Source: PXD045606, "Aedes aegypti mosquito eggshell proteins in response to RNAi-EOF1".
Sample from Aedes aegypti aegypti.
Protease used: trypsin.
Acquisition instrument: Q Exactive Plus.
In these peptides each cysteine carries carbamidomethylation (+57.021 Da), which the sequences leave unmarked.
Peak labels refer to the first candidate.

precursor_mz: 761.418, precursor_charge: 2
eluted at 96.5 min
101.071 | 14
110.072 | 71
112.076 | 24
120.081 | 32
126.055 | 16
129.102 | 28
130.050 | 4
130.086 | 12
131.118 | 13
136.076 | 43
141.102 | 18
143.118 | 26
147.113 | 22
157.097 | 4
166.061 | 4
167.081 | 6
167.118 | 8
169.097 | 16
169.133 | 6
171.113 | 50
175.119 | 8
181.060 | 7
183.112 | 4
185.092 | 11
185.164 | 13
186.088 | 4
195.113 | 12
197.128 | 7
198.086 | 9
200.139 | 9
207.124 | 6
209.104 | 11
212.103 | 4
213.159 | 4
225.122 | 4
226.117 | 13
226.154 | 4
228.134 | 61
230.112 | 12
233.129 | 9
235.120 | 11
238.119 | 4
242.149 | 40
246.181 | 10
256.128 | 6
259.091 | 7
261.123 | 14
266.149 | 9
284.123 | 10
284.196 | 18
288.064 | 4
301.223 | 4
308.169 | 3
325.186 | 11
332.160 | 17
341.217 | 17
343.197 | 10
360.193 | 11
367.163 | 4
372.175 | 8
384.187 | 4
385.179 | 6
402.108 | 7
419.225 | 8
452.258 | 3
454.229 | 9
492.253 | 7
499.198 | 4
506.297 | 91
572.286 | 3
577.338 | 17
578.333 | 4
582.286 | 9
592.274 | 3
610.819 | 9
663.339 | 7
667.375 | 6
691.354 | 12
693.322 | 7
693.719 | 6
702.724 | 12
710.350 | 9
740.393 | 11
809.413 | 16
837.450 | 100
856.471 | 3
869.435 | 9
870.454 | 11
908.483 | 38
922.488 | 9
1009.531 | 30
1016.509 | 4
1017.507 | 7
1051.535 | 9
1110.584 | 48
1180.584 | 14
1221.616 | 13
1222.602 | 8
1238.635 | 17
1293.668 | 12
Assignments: 147.113 y1; 246.181 y2; 506.297 y4; 577.338 y5; 740.393 y6; 837.450 y7; 419.225 y7^2; 908.483 y8; 1009.531 y9; 1110.584 y10; 1238.635 y11; 171.113 b2; 284.196 b3; 129.102 y1-H2O; 130.086 y1-NH3; 1221.616 y11-NH3; 610.819 y11-H2O^2; 667.375 b7-H2O; 143.118 a2; 325.186 internal-IQT-H2O; 332.160 internal-APY; 341.217 internal-VIQ; 343.197 internal-IQT; 360.193 internal-PYV; 592.274 internal-PYAPY; 101.071 imm Q; 136.076 imm Y
Putative peptide: AVIQTTAPYAPYVK - secure, 99%
PTMs: none; Formula: C72H112N16O20; Share of listed intensity explained: 47%; Bonds covered: 11 of 13; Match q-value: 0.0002; Observed mass: 1520.821 Da